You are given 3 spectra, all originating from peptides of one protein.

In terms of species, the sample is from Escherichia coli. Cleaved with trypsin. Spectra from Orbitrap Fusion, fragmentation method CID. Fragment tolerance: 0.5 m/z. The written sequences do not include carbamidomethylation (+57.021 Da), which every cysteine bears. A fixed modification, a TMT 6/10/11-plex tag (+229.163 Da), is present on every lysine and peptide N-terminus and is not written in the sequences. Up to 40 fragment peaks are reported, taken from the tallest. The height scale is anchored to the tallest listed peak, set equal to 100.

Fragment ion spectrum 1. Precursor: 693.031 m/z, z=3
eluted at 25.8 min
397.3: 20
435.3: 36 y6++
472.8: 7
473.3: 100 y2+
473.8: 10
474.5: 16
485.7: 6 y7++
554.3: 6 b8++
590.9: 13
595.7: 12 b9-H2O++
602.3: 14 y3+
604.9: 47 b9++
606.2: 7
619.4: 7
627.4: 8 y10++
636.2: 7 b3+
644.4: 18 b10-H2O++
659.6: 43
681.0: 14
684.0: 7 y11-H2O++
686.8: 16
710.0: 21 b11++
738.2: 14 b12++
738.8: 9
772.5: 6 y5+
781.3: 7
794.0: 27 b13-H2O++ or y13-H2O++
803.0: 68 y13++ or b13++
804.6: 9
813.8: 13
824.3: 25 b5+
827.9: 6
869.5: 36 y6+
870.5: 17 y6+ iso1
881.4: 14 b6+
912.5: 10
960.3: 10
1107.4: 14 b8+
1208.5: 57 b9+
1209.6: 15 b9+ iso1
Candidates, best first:
  QDYGMGPETPLGEPK (99%)

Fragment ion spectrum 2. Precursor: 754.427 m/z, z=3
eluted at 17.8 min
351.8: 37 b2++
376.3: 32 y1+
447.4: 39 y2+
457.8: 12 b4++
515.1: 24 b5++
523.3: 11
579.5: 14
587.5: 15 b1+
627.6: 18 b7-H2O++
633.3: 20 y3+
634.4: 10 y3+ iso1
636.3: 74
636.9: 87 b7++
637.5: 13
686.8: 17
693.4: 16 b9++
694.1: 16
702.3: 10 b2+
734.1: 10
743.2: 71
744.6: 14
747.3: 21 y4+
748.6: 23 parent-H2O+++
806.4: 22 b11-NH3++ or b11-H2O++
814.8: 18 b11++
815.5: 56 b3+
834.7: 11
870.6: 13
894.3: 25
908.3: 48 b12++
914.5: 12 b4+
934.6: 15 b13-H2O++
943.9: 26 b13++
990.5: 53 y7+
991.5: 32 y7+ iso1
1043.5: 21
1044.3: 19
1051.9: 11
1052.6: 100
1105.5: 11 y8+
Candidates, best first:
  KDLVNQDGGENWAK (99%)

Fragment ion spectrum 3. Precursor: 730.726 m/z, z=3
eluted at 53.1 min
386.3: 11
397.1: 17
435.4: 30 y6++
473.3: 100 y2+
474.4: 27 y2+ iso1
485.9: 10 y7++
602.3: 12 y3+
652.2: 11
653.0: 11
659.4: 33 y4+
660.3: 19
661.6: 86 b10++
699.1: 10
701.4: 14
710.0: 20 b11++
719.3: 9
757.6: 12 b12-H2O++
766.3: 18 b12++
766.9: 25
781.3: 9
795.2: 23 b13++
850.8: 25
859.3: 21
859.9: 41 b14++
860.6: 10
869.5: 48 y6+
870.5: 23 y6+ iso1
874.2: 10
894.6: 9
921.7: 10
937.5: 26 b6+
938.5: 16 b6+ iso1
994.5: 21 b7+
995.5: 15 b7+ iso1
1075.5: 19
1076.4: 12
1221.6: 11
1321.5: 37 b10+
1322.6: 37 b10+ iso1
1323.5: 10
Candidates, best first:
  LQDYGMGPETPLGEPK (99%)

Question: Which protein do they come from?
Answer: Fumarate reductase flavoprotein subunit (frdA, P00363).

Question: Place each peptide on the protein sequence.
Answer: LQDYGMGPETPLGEPK (264-279), QDYGMGPETPLGEPK (265-279), KDLVNQDGGENWAK (438-451).

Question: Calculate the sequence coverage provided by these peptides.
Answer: Out of 602 residues, 30; that is 5%.